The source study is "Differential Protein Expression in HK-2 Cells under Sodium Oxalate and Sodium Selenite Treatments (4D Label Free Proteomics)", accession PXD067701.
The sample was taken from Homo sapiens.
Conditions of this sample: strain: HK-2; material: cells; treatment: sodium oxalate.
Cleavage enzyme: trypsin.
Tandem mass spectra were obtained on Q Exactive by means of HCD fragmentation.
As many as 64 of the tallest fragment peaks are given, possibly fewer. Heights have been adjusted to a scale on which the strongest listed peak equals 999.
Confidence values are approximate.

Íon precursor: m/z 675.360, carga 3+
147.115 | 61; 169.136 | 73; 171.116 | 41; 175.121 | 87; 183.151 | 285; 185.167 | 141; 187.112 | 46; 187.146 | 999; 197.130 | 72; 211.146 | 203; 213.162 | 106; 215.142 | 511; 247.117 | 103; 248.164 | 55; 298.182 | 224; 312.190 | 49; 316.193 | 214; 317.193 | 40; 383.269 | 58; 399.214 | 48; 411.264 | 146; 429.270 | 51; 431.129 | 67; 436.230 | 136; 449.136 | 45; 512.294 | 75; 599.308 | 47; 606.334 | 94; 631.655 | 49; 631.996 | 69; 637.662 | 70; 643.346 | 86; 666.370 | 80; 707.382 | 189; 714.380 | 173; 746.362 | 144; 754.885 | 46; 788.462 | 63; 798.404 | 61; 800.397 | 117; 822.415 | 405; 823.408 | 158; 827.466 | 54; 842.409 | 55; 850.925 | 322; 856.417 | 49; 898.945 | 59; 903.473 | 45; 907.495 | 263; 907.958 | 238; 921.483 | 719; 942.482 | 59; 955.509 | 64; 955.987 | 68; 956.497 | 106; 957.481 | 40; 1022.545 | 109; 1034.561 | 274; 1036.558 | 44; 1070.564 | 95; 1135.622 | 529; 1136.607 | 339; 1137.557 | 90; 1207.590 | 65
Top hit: LPLTGSTFHDQIAMLSHR
How sure: 99%
Share of listed intensity explained: 22%; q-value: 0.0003; Source protein: Double-stranded RNA-specific adenosine deaminase (ADAR, P55265); Protein positions: 833-850; Observed mass: 2023.058 Da; Peptide ends: one end was not made by the enzyme
Peak assignments: 850.925 -> y15(2+), 183.151 -> a2, 211.146 -> b2, 714.380 -> y6, 800.397 -> y14(2+), 956.497 -> y17(2+) 13C, 1070.564 -> y9, 175.121 -> y1, 643.346 -> y5, 512.294 -> y4, 637.662 -> y17(3+), 955.987 -> y17(2+), 1207.590 -> y10, 955.509 -> y8, 898.945 -> y16-NH3(2+), 842.409 -> y15-NH3(2+), 827.466 -> y7, 399.214 -> y3, 599.308 -> b11(2+)